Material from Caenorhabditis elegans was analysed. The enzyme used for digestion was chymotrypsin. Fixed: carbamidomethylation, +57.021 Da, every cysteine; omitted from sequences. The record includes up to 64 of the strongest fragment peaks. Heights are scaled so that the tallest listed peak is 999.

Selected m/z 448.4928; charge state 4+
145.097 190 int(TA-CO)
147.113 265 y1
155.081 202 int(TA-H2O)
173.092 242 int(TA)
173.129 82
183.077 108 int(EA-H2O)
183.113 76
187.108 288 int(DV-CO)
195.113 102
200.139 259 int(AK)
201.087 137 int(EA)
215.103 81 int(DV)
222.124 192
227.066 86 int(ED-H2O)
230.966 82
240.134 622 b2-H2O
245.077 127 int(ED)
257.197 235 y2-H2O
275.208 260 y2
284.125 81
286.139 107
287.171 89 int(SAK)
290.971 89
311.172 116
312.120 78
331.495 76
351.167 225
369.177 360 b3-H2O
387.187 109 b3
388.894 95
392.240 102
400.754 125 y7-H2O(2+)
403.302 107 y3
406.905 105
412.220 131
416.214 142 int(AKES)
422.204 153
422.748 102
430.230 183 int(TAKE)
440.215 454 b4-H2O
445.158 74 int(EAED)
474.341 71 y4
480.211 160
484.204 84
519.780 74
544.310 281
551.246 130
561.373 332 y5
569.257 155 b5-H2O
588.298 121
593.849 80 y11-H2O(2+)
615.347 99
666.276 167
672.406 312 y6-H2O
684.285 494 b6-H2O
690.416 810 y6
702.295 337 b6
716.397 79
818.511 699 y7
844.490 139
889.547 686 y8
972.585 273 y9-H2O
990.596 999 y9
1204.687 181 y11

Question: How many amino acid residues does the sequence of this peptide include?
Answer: The peptide is 16 residues long.

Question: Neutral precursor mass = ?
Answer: A neutral mass of 1789.942 Da follows from (m/z − 1.00728) × 4.

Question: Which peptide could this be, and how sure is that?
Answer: EKEAEDVTAKESAKKK (99%)

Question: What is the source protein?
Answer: Nuclear anchorage protein 1 (anc-1, Q9N4M4), residues 3008 to 3023.

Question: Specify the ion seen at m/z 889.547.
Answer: The signal at m/z 889.547 is annotated y8: the last 8 residues (AKESAKKK), charge 1+.

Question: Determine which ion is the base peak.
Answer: You are looking at y9 at m/z 990.596, which corresponds to the last 9 residues (TAKESAKKK), charge 1+.